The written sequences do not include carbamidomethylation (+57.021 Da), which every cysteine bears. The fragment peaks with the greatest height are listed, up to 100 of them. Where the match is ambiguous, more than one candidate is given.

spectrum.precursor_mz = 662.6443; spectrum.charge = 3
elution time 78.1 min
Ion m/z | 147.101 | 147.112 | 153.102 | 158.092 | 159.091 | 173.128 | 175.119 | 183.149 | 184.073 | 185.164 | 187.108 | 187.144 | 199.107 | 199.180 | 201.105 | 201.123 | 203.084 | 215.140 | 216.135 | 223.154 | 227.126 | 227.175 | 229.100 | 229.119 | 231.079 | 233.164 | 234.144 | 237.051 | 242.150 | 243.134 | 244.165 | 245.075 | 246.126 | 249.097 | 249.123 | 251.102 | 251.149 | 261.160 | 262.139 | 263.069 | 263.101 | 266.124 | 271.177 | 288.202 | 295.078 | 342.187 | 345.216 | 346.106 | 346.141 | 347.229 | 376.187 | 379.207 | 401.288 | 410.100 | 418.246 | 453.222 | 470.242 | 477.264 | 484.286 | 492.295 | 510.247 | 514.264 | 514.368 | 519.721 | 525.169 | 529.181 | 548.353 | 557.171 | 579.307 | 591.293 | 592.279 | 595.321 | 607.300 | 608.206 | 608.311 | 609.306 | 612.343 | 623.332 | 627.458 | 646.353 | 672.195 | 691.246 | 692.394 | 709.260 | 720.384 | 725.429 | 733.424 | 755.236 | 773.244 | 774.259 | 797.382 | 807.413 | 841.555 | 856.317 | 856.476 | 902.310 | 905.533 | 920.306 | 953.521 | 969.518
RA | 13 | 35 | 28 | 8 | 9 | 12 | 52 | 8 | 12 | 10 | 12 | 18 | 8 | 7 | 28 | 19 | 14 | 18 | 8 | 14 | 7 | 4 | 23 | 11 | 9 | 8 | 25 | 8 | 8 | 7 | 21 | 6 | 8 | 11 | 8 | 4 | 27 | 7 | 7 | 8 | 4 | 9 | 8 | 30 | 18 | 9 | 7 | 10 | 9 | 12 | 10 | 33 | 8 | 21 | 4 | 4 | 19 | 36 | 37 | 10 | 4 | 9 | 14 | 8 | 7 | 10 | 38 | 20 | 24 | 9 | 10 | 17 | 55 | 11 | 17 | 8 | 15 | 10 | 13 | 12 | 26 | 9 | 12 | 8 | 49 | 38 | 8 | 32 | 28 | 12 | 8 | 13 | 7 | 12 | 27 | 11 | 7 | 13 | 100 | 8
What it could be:
1. M[Oxidation]M[Oxidation]DFDTFLPMLQHISK: firm
Modifications: oxidation on M1 and oxidation on M2 | Formula: C88H136N20O26S3 | Measured neutral mass: 1984.911 Da | Stretches of unproven order: none
Interpreted peaks:
953.521  y8
607.300  int PMLQH
720.384  int PMLQHI
725.429  y6
484.286  y4
477.264  y8^2+
147.112  y1
379.207  int LQH
755.236  b6-H2O
773.244  b6
856.476  y7
672.195  b5
234.144  y2
410.100  b3
557.171  b4
470.242  int PMLQ
295.078  b2
595.321  y5-NH3
612.343  y5
920.306  b7
856.317  b7-CH4SO
347.229  y3
902.310  b7-H2O
346.106  b3-CH4SO
231.079  b2-CH4SO
216.135  y2-H2O
510.247  int MLQH

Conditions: The sample derives from Sus scrofa domesticus. Sample conditions: material: heart tissue (left ventricle); treatment: control (normobaric ventilation); extract: Triton X-100 insoluble pellet (myofilaments). For digestion, trypsin was used. The instrument in this experiment was Q Exactive; ions were fragmented by HCD.